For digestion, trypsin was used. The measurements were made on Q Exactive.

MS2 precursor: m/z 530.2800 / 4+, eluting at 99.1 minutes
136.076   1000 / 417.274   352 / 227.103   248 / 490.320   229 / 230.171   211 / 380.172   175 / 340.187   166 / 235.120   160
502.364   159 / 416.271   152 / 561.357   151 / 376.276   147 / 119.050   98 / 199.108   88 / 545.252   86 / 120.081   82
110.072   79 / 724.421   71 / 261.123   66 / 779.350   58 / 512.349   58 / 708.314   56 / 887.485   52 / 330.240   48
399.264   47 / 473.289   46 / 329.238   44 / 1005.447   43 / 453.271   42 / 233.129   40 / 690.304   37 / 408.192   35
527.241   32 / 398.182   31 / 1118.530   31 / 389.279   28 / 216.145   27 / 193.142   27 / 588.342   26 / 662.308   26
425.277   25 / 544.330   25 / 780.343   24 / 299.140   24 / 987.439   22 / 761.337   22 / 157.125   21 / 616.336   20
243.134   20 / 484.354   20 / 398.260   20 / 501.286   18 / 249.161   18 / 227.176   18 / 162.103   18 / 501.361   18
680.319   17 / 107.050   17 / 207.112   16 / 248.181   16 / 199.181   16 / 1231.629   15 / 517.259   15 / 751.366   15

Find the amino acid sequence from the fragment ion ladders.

The neutral mass is 2117.091 Da for the 4+ precursor at m/z 530.2800.

Take water plus a proton (19.018) as the start and read the y series from the C-terminus:
y1 376.276: +357.258 = K(+229.16)
y2 490.320: +114.044 = N
y3 561.357: +71.037 = A
y4 724.421: +163.064 = Y
y5 887.485: +163.064 = Y
From the final y ion to the full peptide (MH+): 1230.61 = a gap (residues unknown)

In the b series, reading runs from the N-terminus and begins at a proton (1.007):
b2 235.120: +234.113 = perhaps A + Y, or F + S, or H + P (order unknown)
b3 398.182: +163.062 = Y
b4 545.252: +147.070 = F
b5 708.314: +163.062 = Y
b6 779.350: +71.036 = A
b8 1005.447: +226.097 = perhaps E + P (order unknown)
b9 1118.530: +113.083 = L/I
b10 1231.629: +113.099 = L/I

Partial sequence: [gap 234.113]YFYA[gap 226.097]LLYYANK(tmt). Each L may be isoleucine.

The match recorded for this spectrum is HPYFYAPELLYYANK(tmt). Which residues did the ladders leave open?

The gap of 234.113 is HP, calculated 234.112.
The gap of 226.097 is PE, calculated 226.095.
Calculated mass 2117.083 Da; observed 2117.091 Da.

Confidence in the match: 99%
What each peak is: {"136.076": "imm. Y", "227.103": "internal-PE", "490.320": "y2", "230.171": "cleaved tag", "380.172": "b3-H2O", "340.187": "internal-PEL", "235.120": "b2", "561.357": "y3", "376.276": "y1", "199.108": "internal-PE-CO", "545.252": "b4", "120.081": "imm. F", "110.072": "imm. H", "724.421": "y4", "261.123": "internal-PY", "779.350": "b6", "708.314": "b5", "887.485": "y5", "473.289": "y2-NH3", "1005.447": "b8", "453.271": "internal-PELL", "233.129": "internal-PY-CO", "690.304": "b5-H2O", "408.192": "internal-PYF", "527.241": "b4-H2O", "398.182": "b3", "1118.530": "b9", "544.330": "y3-NH3", "987.439": "b8-H2O", "761.337": "b6-H2O", "616.336": "internal-PELLY", "243.134": "internal-EL", "227.176": "internal-LL", "680.319": "a5", "199.181": "internal-LL-CO", "1231.629": "b10", "517.259": "a4"}